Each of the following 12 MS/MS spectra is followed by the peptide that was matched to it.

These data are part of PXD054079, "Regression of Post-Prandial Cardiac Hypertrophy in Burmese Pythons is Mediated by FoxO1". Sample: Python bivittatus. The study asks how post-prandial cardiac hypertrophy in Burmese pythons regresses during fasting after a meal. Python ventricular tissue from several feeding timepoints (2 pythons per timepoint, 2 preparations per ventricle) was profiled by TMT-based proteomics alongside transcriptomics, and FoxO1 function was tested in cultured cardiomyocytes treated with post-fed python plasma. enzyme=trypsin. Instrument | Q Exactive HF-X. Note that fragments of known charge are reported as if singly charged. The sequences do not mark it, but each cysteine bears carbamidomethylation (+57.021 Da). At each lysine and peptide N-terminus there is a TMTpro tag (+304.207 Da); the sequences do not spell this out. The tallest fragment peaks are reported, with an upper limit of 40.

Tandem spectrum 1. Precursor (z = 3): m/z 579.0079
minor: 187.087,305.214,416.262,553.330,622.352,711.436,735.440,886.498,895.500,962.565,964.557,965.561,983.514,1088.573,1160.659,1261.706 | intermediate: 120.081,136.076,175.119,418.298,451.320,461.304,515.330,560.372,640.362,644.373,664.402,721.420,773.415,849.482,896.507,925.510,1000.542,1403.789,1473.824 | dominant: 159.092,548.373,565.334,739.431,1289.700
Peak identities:
y1+ +K	451.320
y2+ +P	548.373
b2+ +TF	553.330
b3+ +S	640.362
b4+ +V	739.431
b5+ +W	925.510
b6+ +Y	1088.573
b3-H2O+	622.352
b4-H2O+	721.420
a4+	711.436
Imm-F	120.081
Imm-Y	136.076
Imm-W	159.092
cleaved tag	305.214
Best candidate: TFSVWYVPK
Conf.: 99%
Other contenders: none close
PTMs: only the fixed ones; Error: +1.0 ppm; Bond coverage: 7 of 8

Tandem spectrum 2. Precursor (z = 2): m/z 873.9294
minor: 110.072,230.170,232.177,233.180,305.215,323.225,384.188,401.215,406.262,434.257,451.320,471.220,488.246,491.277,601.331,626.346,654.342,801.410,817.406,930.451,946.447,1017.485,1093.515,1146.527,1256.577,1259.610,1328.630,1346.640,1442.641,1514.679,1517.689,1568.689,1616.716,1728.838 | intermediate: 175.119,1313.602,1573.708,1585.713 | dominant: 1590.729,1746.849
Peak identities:
y1+ +R	175.119
y3+ +PE	401.215
y4+ +S	488.246
y5+ +L	601.331
y7+ +AE	801.410
y8+ +E	930.451
y9+ +Y	1093.515
y10+ +Y	1256.577
y11+ +G	1313.602
b1+ +E	434.257
b2+ +G	491.277
b3+ +Y	654.342
b4+ +Y	817.406
b5+ +E	946.447
b6+ +A	1017.485
b7+ +E	1146.527
b8+ +L	1259.610
b9+ +S	1346.640
y3-NH3+	384.188
y4-NH3+	471.220
b9-H2O+	1328.630
a1+	406.262
a3+	626.346
parent+	1746.849
cleaved tag	305.215
Best candidate: EGYYEAELSPER
Conf.: 99%
Other contenders: none close
PTMs: only the fixed ones; Error: +0.6 ppm; Bond coverage: 10 of 11

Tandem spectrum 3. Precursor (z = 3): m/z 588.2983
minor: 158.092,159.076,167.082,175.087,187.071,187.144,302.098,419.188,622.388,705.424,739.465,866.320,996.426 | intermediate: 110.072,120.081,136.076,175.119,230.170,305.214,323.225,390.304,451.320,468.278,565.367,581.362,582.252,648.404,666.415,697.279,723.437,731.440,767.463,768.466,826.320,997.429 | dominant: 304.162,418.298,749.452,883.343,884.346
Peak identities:
y1+ +R	175.119
y2+ +E	304.162
y3+ +D	419.188
y4+ +Y	582.252
y5+ +D	697.279
y6+ +E	826.320
y7+ +G	883.343
y8+ +I	996.426
b1+ +I	418.298
b2+ +F	565.367
b3+ +T	666.415
b4+ +T	767.463
y1-NH3+	158.092
y7-NH3+	866.320
b3-H2O+	648.404
b4-H2O+	749.452
a1+	390.304
a4+	739.465
internal GE-CO	159.076
internal GE	187.071
internal GED	302.098
Imm-F	120.081
Imm-Y	136.076
cleaved tag	305.214
y8+ iso1	997.429
Best candidate: IFTTIGEDYDER
Conf.: 99%
Other contenders: none close
PTMs: only the fixed ones; Error: -0.9 ppm; Bond coverage: 11 of 11

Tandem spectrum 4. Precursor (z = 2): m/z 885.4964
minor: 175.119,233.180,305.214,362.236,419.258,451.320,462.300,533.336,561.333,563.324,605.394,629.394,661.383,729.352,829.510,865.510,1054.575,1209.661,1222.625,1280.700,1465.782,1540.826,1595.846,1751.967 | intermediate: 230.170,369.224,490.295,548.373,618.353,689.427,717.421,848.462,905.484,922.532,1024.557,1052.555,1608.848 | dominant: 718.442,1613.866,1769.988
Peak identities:
y1+ +K	451.320
y2+ +P	548.373
y3+ +G	605.394
y4+ +P(+15.99)	718.442
y5+ +F	865.510
y6+ +G	922.532
y9+ +GVM	1209.661
y10+ +A	1280.700
b1+ +G	362.236
b2+ +Q	490.295
b3+ +A	561.333
b4+ +G	618.353
b5+ +V	717.421
b6+ +M	848.462
b7+ +G	905.484
b8+ +F	1052.555
b10+ +P(+15.99)G	1222.625
a2+	462.300
a3+	533.336
a5+	689.427
a8+	1024.557
parent+	1769.988
cleaved tag	305.214
Best candidate: GQAGVMGFP(+15.99)GPK
Conf.: 99%
Other contenders: none close
PTMs: oxidation on P9; Error: -0.5 ppm; Bond coverage: 11 of 11

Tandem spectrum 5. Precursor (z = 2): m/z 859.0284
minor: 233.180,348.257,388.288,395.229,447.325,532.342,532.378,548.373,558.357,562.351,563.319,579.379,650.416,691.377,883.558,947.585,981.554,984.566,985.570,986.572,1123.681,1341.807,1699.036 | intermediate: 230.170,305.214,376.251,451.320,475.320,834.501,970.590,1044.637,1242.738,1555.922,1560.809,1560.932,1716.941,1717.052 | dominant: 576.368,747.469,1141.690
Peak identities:
y1+ +K	451.320
y2+ +Q	579.379
y3+ +A	650.416
y4+ +P	747.469
y5+ +S	834.501
y6+ +L	947.585
y7+ +P	1044.637
y8+ +P	1141.690
y9+ +T	1242.738
y10+ +V	1341.807
b1+ +A	376.251
b2+ +V	475.320
b3+ +T	576.368
b6+ +PPL	883.558
b7+ +S	970.590
y2-NH3+	562.351
y8-H2O+	1123.681
b3-H2O+	558.357
a1+	348.257
a2+	447.325
a3+	548.373
parent+	1717.052
internal VTPP	395.229
internal PPLSPA	563.319
cleaved tag	305.214
Best candidate: AVTPPLSPAQK
Conf.: 99%
Other contenders: none close
PTMs: only the fixed ones; Error: -0.5 ppm; Bond coverage: 10 of 10

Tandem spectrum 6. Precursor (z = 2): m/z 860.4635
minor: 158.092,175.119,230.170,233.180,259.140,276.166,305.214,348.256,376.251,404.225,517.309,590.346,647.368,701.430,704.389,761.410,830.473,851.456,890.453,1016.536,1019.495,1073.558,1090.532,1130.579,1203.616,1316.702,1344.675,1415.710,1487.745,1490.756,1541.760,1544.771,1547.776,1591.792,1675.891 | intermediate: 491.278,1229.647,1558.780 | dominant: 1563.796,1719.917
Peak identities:
y1+ +R	175.119
y2+ +T	276.166
y3+ +Q	404.225
y4+ +L	517.309
y6+ +AI	701.430
y7+ +E	830.473
y9+ +GE	1016.536
y10+ +G	1073.558
y11+ +G	1130.579
y12+ +V	1229.647
y13+ +D	1344.675
b1+ +A	376.251
b2+ +D	491.278
b3+ +V	590.346
b4+ +G	647.368
b5+ +G	704.389
b6+ +G	761.410
b7+ +E	890.453
b8+ +E	1019.495
b9+ +A	1090.532
b10+ +I	1203.616
b11+ +L	1316.702
y1-NH3+	158.092
y2-NH3+	259.140
a1+	348.256
parent-H2O++	851.456
parent+	1719.917
cleaved tag	305.214
Best candidate: ADVGGGEEAILQTR
Conf.: 99%
Other contenders: none close
PTMs: only the fixed ones; Error: +0.0 ppm; Bond coverage: 13 of 13

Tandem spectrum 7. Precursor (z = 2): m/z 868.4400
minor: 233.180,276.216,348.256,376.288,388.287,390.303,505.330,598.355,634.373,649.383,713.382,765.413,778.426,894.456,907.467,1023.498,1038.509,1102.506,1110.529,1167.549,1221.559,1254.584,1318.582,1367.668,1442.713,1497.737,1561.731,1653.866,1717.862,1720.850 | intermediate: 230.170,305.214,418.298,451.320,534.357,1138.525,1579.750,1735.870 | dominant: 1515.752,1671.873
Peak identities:
y1+ +K	451.320
y2+ +M(+15.99)	598.355
y3+ +D	713.382
y6+ +MEE	1102.506
y8+ +SE	1318.582
b1+ +L	418.298
b2+ +S	505.330
b3+ +E	634.373
b4+ +M	765.413
b5+ +E	894.456
b6+ +E	1023.498
b7+ +D	1138.525
y2-CH4SO+	534.357
y3-CH4SO+	649.383
y4-CH4SO+	778.426
y5-CH4SO+	907.467
y6-CH4SO+	1038.509
y7-CH4SO+	1167.549
y8-CH4SO+	1254.584
b8-CH4SO+	1221.559
a1+	390.303
a7+	1110.529
parent+	1735.870
cleaved tag	305.214
Best candidate: LSEMEEDM(+15.99)K
Conf.: 99%
Other contenders: none close
PTMs: oxidation on M8; Error: -0.6 ppm; Bond coverage: 8 of 8

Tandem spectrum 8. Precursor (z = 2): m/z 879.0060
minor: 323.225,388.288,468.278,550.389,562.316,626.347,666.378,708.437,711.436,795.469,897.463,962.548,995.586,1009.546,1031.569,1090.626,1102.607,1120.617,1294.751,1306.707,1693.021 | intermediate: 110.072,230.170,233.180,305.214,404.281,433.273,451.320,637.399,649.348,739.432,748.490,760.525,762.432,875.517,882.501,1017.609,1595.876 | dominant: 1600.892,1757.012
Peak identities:
y1+ +K	451.320
y2+ +W	637.399
y3+ +A	708.437
y4+ +S	795.469
y5+ +S	882.501
y6+ +L	995.586
b1+ +Q	433.273
b2+ +E	562.316
b3+ +S	649.348
b4+ +L	762.432
b5+ +L	875.517
b6+ +S	962.548
b8+ +SA	1120.617
b9+ +W	1306.707
b7-H2O+	1031.569
b8-H2O+	1102.607
parent+	1757.012
cleaved tag	305.214
Best candidate: QESLLSSAWK
Conf.: 99%
Other contenders: none close
PTMs: only the fixed ones; Error: -2.4 ppm; Bond coverage: 9 of 9

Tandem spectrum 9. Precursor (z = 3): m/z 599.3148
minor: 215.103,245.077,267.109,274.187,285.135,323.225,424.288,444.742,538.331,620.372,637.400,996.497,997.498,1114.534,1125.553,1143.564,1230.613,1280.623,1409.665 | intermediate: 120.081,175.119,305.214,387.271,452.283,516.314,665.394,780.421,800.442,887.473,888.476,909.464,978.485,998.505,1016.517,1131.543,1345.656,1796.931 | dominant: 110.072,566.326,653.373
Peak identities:
y1+ +R	175.119
y2+ +V	274.187
y3+ +L	387.271
y4+ +E	516.314
y5+ +H	653.373
y6+ +F	800.442
y7+ +S	887.473
y8+ +E	1016.517
y9+ +D	1131.543
y10+ +V	1230.613
b1+ +F	452.283
b2+ +N	566.326
b3+ +V	665.394
b4+ +D	780.421
b5+ +E	909.464
b6+ +S	996.497
b7+ +F	1143.564
b8+ +H	1280.623
b9+ +E	1409.665
y8-H2O+	998.505
b6-H2O+	978.485
b7-H2O+	1125.553
a1+	424.288
a2+	538.331
a3+	637.400
internal VD	215.103
internal DE	245.077
internal HE	267.109
internal FH	285.135
Imm-H	110.072
Imm-F	120.081
cleaved tag	305.214
b6+ iso1	997.498
Best candidate: FNVDESFHELVR
Conf.: 99%
Other contenders: none close
PTMs: only the fixed ones; Error: +0.0 ppm; Bond coverage: 11 of 11

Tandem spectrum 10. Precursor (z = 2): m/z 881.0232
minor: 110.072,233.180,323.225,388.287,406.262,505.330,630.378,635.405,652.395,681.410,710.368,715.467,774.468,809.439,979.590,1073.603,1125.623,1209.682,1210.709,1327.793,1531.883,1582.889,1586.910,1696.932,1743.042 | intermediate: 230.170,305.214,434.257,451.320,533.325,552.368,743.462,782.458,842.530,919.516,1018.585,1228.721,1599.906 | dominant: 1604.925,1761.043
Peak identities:
y1+ +K	451.320
y2+ +T	552.368
y3+ +E	681.410
y4+ +T	782.458
y5+ +H	919.516
y6+ +V	1018.585
y8+ +PI	1228.721
y9+ +V	1327.793
b1+ +E	434.257
b2+ +V	533.325
b3+ +P	630.378
b4+ +I	743.462
b5+ +V	842.530
b6+ +H	979.590
b8+ +TE	1209.682
y8-H2O+	1210.709
a1+	406.262
a2+	505.330
a4+	715.467
parent+	1761.043
Imm-H	110.072
cleaved tag	305.214
Best candidate: EVPIVHTETK
Conf.: 99%
Other contenders: none close
PTMs: only the fixed ones; Error: -0.6 ppm; Bond coverage: 9 of 9

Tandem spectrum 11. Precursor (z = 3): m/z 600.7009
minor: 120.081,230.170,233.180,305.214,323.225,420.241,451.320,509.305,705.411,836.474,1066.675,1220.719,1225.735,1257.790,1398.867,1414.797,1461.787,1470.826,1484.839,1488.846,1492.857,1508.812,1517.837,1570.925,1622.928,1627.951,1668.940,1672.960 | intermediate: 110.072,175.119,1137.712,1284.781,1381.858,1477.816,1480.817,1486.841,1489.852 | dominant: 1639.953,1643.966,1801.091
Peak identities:
y1+ +R	175.119
b1+ +D	420.241
b4+ +KIT	1066.675
b5+ +A	1137.712
b6+ +F	1284.781
Imm-F	120.081
cleaved tag	305.214
Best candidate: DKITAFIVER
Conf.: 90%
Other contenders: none close
PTMs: only the fixed ones; Error: +0.4 ppm; Bond coverage: 5 of 9

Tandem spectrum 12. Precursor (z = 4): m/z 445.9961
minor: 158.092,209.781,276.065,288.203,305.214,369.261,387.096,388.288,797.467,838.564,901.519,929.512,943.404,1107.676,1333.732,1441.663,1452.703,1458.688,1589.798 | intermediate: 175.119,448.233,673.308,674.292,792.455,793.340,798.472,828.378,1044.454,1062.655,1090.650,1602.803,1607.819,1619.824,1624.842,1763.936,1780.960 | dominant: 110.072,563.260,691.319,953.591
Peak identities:
y1+ +R	175.119
y2+ +I	288.203
y3+ +C	448.233
y4+ +D	563.260
y5+ +Q	691.319
y6+ +H	828.378
y7+ +D	943.404
y8+ +T	1044.454
b1++ +K	369.261
b2+ +T	838.564
b3+ +D	953.591
b4+ +H	1090.650
b6+ +QD	1333.732
y1-NH3+	158.092
y5-H2O+	673.308
y5-NH3+	674.292
a4+	1062.655
parent+	1780.960
internal DC	276.065
Imm-H	110.072
cleaved tag	305.214
Best candidate: KTDHQDCIR
Conf.: 99%
Other contenders: none close
PTMs: only the fixed ones; Error: +0.3 ppm; Bond coverage: 8 of 8